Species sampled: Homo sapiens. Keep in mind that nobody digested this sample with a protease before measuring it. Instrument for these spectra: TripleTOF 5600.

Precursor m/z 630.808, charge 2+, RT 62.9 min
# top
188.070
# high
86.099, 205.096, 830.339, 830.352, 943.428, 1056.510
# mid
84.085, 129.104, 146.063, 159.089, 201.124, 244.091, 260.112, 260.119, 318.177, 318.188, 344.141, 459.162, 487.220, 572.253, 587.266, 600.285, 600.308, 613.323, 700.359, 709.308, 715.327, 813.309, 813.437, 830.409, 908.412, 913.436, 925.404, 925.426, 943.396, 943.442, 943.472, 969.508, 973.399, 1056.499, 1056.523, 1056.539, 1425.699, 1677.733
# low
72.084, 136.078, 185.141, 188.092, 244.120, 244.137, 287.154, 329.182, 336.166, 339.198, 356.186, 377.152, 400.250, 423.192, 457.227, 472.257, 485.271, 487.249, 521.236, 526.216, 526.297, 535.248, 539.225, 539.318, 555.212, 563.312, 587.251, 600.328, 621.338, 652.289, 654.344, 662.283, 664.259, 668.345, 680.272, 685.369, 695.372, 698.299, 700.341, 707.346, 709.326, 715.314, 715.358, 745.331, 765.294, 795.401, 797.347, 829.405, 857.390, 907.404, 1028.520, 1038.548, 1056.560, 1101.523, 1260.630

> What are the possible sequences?
NEKDLDDLLW
Reliability: firm

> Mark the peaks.
205.096 y1+, 86.099 immonium L/I, 830.352 b7+, 318.177 y2+, 943.442 b8+, 159.089 immonium W, 1056.523 b9+, 344.141 DLD internal, 244.091 b2+, 715.327 b6+, 813.309 b7-NH3+, 487.220 b4+, 600.308 b5+, 925.426 b8-H2O+, 1260.630 precursor+, 698.299 b6-NH3+, 457.227 LDDL internal, 1038.548 b9-H2O+, 1028.520 a9+

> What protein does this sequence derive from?
Glycine dehydrogenase (decarboxylating), mitochondrial (GLDC, P23378), residues 477 to 486.

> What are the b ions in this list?
b2, b4, b5, b6, b7, b8 and b9.